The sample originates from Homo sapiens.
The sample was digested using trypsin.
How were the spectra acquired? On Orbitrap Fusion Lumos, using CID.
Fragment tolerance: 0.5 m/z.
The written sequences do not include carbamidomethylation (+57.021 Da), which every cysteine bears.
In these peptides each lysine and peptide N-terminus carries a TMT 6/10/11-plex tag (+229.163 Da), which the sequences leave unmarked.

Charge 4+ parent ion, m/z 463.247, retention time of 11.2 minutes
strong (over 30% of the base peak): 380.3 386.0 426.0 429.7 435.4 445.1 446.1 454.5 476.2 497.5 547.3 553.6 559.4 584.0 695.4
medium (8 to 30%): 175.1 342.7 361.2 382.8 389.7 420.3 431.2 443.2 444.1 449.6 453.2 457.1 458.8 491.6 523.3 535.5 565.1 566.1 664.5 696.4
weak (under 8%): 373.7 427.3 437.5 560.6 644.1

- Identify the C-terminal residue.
  Arginine, written R.

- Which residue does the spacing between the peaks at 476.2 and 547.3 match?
  A gap of 71.1 fits alanine (A), residue mass 71.0.

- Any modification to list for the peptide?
  No, nothing to report.

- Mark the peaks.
  175.1 y1 +R
361.2 y3 +AD
476.2 y4 +D
547.3 y5 +A
342.7 y6++ +H
386.0 y8+++ +KN
664.5 y10++ +GD
523.3 b3 +VGH
695.4 b5 +GD
584.0 b7++ +KN
389.7 b7+++
435.4 b8+++ +H
497.5 b10+++ +AD
559.4 b12+++ +AD
458.8 precursor-H2O++++
696.4 b5 M+1

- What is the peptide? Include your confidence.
  VGHGDKNHADADR 0.99